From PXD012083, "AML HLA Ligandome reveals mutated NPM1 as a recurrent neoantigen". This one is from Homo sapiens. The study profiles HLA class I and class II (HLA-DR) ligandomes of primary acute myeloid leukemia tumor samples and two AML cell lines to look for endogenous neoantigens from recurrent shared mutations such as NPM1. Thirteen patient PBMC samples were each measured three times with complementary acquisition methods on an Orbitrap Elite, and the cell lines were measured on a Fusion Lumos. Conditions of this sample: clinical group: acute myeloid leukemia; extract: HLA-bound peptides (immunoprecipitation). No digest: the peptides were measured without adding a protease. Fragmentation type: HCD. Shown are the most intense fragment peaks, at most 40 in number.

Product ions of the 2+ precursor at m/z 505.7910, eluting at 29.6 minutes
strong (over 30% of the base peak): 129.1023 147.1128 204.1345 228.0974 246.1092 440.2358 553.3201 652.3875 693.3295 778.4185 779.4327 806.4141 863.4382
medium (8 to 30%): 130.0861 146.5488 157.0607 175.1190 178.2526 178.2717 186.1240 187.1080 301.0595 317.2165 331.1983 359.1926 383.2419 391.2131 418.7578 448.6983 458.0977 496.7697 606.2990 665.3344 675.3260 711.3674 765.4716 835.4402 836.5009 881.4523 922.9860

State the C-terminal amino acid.
R (arginine).

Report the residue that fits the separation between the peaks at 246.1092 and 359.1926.
They sit 113.0834 apart, and that matches leucine or isoleucine (L/I) (residue mass 113.0841).

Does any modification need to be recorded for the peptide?
Negative.

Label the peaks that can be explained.
y1 +R (175.1190) | y3 +HQ (440.2358) | y4 +I (553.3201) | y5 +V (652.3875) | y6 +L (765.4716) | y6^2+ (383.2419) | y7^2+ +A (418.7578) | b3 +SSA (246.1092) | b4 +L (359.1926) | b2-H2O (157.0607) | b3-H2O (228.0974) | a4 (331.1983)

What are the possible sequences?
SSALVIHQR
ID confidence: 98%

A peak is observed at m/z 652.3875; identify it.
m/z 652.3875 corresponds to y5, i.e. the last 5 residues (VIHQR), charge 1+.

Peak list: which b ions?
b3 and b4.